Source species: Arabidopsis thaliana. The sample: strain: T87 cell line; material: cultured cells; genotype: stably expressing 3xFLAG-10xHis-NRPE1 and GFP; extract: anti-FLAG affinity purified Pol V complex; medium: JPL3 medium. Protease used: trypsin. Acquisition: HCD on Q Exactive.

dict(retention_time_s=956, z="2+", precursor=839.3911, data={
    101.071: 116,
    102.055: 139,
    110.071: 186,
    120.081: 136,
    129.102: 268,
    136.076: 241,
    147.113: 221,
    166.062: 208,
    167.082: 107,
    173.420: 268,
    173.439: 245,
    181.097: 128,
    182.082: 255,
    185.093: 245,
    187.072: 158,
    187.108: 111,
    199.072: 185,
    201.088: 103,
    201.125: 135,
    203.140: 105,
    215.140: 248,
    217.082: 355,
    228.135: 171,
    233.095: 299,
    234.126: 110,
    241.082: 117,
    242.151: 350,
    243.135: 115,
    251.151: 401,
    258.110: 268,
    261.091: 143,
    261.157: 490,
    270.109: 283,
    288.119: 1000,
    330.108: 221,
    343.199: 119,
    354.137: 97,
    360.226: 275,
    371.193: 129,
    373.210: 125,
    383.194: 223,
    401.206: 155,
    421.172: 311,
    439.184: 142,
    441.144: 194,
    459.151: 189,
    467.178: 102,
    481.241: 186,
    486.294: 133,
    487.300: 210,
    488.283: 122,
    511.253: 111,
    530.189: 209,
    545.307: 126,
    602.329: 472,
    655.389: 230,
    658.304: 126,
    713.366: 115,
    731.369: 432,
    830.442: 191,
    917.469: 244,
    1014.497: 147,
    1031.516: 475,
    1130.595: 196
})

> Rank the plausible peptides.
EMSEAVNSVEGGGAVNK, 99%

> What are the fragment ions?
102.055 → a1
129.102 → y1-H2O
147.113 → y1
228.135 → internal GAV
233.095 → a2
261.091 → b2
261.157 → y2
270.109 → internal SEA-H2O
288.119 → internal SEA
330.108 → b3-H2O
343.199 → y3-NH3
360.226 → y3
459.151 → b4-H2O
488.283 → y5
530.189 → b5-H2O
545.307 → y6
602.329 → y7
713.366 → y8-H2O
731.369 → y8
830.442 → y9
917.469 → y10
1014.497 → y11-NH3
1031.516 → y11
1130.595 → y12